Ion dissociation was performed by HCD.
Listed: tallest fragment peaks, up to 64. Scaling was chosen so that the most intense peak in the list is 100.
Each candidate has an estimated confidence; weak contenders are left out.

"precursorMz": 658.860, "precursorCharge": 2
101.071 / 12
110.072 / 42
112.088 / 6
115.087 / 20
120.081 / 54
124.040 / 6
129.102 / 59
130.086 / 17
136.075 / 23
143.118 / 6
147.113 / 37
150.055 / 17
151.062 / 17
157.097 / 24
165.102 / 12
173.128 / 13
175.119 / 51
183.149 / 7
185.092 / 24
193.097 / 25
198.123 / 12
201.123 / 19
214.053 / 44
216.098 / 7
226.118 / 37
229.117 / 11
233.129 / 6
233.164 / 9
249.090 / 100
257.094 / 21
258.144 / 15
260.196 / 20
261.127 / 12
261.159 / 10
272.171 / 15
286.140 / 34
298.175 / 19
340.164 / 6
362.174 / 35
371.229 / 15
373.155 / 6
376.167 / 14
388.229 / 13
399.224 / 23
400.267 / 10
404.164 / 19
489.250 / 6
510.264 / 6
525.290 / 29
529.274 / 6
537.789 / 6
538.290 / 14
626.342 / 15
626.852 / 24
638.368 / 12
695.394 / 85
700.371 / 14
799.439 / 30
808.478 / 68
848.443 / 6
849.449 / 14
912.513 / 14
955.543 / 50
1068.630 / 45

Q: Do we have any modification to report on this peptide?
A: Yes, namely oxidation on M2.

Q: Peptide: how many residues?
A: The peptide has 11 residues.

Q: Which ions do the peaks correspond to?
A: 110.072 is immonium H, 112.088 is immonium R-NH3, 120.081 is immonium F, 175.119 is y1, 185.092 is b2-CH4SO, 233.164 is internal LF-CO, 249.090 is b2, 261.127 is internal M[+15.9949]L, 261.159 is internal LF, 298.175 is b3-CH4SO, 362.174 is b3, 388.229 is y3, 525.290 is y4, 638.368 is y5, 695.394 is y6, 808.478 is y7, 955.543 is y8, 1068.630 is y9

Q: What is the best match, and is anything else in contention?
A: TM[+15.9949]LFLGLHNVR (0.99)

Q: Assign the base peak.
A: The ion observed at m/z 249.090 is b2. It represents the first 2 residues (TM), charge 1+.

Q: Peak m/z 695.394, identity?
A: The ion y6 accounts for m/z 695.394: the last 6 residues (GLHNVR), charge 1+.

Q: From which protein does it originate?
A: Aspartate--tRNA ligase, cytoplasmic (DARS1, P14868), residues 477 to 487.

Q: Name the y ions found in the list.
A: y1, y3, y4, y5, y6, y7, y8 and y9.